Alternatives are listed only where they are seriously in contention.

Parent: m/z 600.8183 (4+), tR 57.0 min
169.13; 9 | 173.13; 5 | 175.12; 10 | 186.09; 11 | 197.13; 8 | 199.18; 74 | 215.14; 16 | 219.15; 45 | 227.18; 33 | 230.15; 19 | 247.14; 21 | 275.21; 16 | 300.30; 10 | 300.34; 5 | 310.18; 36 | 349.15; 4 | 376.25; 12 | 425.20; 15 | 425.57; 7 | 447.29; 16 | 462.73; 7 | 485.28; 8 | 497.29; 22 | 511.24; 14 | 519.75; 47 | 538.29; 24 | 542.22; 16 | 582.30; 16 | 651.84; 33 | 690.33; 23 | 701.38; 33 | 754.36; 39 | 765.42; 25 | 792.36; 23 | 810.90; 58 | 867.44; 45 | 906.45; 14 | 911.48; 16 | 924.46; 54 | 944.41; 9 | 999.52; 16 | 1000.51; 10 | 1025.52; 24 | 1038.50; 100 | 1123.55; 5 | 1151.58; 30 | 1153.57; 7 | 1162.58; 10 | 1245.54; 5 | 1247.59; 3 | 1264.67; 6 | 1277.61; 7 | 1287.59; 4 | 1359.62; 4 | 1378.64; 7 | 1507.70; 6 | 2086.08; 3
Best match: KPPAHVFHSGPFVYANILDYK
Confidence: 90%
PTMs: none; Error: +0.6 ppm; Share of listed intensity explained: 16%; Cleavages seen: 6 of 20; Source protein: L-threonine 3-dehydrogenase, mitochondrial (Tdh, Q8K3F7); Taxon: Mus musculus; Observed mass: 2399.244 Da; Order not shown by the fragments: K1-F12, Y14-A15, N16-I17, Y20-K21
What each peak is:
y2	310.18
y3	425.20
y4	538.29
b12²⁺	651.84
b13²⁺	701.38
y6	765.42
y8	999.52

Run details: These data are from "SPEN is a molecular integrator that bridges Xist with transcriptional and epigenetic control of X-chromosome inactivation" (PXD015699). The origin of the sample is Mus musculus. The sample: material: nuclear extract; extract: GFP-trap immunoprecipitate. Digestion: trypsin. Tandem mass spectra were obtained on Q Exactive HF-X by means of HCD fragmentation.